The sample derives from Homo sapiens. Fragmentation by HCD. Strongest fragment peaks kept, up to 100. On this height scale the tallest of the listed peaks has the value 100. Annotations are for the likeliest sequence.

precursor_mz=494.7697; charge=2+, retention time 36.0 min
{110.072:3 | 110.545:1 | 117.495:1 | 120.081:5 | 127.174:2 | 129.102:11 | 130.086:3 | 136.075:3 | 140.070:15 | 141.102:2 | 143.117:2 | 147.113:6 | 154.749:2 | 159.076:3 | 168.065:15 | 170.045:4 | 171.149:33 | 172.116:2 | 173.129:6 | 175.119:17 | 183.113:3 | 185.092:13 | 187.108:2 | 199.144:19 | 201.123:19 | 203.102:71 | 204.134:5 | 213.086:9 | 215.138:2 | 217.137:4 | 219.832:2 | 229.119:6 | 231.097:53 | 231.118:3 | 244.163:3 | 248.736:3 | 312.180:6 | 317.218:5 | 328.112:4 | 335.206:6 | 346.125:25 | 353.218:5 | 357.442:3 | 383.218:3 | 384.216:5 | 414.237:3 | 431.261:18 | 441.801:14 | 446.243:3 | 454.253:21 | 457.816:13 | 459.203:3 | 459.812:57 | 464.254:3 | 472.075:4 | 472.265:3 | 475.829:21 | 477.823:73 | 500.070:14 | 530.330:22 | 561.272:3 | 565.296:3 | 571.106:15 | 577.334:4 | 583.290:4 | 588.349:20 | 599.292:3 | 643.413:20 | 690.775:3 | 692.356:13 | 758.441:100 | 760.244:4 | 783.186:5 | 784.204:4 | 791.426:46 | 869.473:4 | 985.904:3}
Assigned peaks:
129.10	y1-18
130.09	y1-17
147.11	y1
187.11	y2-17
203.10	a2
204.13	y2
213.09	b2-18
231.10	b2
317.22	y3
328.11	b3-18
346.13	b3
414.24	y4-17
431.26	y4
530.33	y5
643.41	y6
758.44	y7
869.47	y8-18
Hits:
- TEDLVNLGK: 99%
Share of listed intensity explained: 38%
Cleavages seen: 7 of 8
Source protein: Histidine ammonia-lyase (HAL, P42357)
Protein's organism: Homo sapiens
Measured neutral mass: 987.525 Da
Residues whose order the peaks leave open: T1-E2